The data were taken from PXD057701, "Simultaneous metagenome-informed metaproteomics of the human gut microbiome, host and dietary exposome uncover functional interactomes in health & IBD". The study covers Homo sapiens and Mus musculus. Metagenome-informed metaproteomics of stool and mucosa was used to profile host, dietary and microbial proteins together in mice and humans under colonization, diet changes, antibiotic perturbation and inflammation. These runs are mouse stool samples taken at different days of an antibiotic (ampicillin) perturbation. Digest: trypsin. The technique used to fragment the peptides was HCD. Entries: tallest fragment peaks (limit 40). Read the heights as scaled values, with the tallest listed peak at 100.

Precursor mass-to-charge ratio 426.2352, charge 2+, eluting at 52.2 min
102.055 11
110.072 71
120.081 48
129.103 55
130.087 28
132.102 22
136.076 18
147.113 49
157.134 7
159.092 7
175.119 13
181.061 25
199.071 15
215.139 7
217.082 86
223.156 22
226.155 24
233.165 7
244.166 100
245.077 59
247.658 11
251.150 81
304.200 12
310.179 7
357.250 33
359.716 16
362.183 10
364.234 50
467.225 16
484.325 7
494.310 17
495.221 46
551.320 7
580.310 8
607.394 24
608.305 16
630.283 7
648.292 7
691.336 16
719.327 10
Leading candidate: DELHLPK
Probability correct: 99%
Formula: C38H62N10O12 | Calculated monoisotopic mass: 850.4549 Da | Precursor mass error: +1.1 ppm | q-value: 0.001 | Neutral mass: 850.456 Da | Cleavage: one end was not made by the enzyme
Peak identities:
y1 147.113
y2 244.166
y3 357.250
y4 494.310
y4^2+ 247.658
y5 607.394
y5^2+ 304.200
b2 245.077
b4 495.221
b5 608.305
y1-18 129.103
y1-17 130.087
y2-18 226.155
y6-18^2+ 359.716
a2 217.082
a4 467.225
a5 580.310
LH-28 internal 223.156
LH internal 251.150
LHL internal 364.234
imm. E 102.055
imm. H 110.072